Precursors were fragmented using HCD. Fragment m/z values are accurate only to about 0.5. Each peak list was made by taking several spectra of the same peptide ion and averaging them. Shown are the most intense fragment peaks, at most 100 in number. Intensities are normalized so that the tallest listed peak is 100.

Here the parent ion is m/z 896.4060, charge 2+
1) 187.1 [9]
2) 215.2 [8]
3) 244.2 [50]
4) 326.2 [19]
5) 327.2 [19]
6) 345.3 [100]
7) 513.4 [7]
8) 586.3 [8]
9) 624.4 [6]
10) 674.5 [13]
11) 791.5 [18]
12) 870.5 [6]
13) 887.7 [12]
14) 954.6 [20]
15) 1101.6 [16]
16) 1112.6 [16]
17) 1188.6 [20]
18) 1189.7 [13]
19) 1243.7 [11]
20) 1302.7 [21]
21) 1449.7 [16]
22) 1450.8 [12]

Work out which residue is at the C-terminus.
Lysine [K].

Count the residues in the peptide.
14 amino acid residues.

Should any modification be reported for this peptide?
No.

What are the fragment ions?
345.3 [y3 +PTK], 791.5 [y6 +EMW], 954.6 [y7 +Y], 1101.6 [y8 +F], 1188.6 [y9 +S], 1302.7 [y10 +N], 1449.7 [y11 +F], 244.2 [b2 +QD], 327.2 [y3-H2O], 513.4 [y4-H2O], 326.2 [b3-NH3], 586.3 [b5-H2O], 674.5 [b6-NH3], 1112.6 [b9-H2O], 1243.7 [b10-H2O], 887.7 [p-H2O++], 1189.7 [y9 13C], 1450.8 [y11 13C]

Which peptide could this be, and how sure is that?
- QDVFNSFYEMWPTK 99%

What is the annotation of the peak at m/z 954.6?
For m/z 954.6, the assignment is y7: the last 7 residues (YEMWPTK), charge 1+.

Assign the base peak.
m/z 345.3 is y3: the last 3 residues (PTK), charge 1+.

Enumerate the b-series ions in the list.
b2.

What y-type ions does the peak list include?
y3, y6, y7, y8, y9, y10 and y11.